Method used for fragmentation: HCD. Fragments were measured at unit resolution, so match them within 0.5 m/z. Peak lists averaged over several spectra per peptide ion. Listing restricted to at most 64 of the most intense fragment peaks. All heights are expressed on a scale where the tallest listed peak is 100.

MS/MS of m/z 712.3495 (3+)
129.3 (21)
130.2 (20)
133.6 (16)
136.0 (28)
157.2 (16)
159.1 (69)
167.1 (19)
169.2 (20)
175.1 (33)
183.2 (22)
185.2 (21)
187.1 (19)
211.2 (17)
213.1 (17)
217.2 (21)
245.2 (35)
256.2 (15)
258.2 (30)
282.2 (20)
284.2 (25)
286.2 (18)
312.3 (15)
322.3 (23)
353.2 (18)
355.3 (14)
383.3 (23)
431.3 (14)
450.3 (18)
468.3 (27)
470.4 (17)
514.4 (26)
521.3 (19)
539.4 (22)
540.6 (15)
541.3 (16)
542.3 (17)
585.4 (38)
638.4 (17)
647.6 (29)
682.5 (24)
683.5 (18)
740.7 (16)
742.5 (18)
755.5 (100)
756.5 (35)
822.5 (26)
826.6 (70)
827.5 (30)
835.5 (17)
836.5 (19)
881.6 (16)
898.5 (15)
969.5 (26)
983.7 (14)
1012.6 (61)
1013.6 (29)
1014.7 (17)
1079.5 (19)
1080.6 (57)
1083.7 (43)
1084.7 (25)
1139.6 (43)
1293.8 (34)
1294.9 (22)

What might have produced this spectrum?
1. EGDPSAVDAPIAWAGLAMAHR (confidence 99%)

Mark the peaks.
[(755.5, "y7"), (826.6, "y8"), (1012.6, "y9"), (1083.7, "y10"), (585.4, "y5"), (756.5, "y7 isotope"), (1293.8, "y12"), (175.1, "y1"), (827.5, "y8 isotope"), (647.6, "y12++"), (1013.6, "y9 isotope"), (468.3, "b5-H2O"), (514.4, "y4"), (284.2, "b3-H2O"), (1084.7, "y10 isotope"), (383.3, "y3"), (1294.9, "y12 isotope"), (169.2, "b2-H2O"), (187.1, "b2"), (470.4, "b10++"), (638.4, "b7-H2O or y12-H2O++"), (542.3, "y10++"), (740.7, "y14++"), (312.3, "y2")]

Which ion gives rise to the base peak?
m/z 755.5 is labelled y7, which refers to the last 7 residues (GLAMAHR), charge 1+.

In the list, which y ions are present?
y1, y2, y3, y4, y5, y7, y8, y9, y10, y12 and y14.

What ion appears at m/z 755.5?
The ion observed at m/z 755.5 is y7. It represents the last 7 residues (GLAMAHR), charge 1+.

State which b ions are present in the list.
b2 and b10.